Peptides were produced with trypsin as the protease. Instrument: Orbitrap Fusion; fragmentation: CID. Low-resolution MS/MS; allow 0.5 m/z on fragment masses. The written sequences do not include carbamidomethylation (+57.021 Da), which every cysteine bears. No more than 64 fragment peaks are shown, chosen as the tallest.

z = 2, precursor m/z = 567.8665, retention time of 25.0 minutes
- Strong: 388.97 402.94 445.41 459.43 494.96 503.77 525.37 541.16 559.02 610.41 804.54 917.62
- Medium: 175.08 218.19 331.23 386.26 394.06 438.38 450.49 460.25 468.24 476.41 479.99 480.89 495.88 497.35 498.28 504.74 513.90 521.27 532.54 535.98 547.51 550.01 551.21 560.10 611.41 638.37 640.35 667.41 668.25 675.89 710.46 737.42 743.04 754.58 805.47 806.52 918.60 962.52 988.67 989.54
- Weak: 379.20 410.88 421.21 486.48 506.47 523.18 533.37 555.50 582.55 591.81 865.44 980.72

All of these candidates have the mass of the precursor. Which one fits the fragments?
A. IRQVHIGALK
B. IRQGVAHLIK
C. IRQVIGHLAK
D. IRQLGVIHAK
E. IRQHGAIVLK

Selected: C, IRQVIGHLAK. Compare the matched b and y ions: 10 for A, 5 for B, 16 for C, 9 for D and 6 for E.

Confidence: 99%
Fragment ions:
559.02: prec-18(2+)
494.96: b9(2+)
459.43: b8(2+)
402.94: b7(2+)
917.62: b8
804.54: b7
610.41: b5
525.37: y5
988.67: b9
611.41: b5 iso1
331.23: y3
918.60: b8 iso1
667.41: b6
218.19: y2
737.42: y7
805.47: b7 iso1
989.54: b9 iso1
468.24: y4
497.35: b4
638.37: y6
668.25: b6 iso1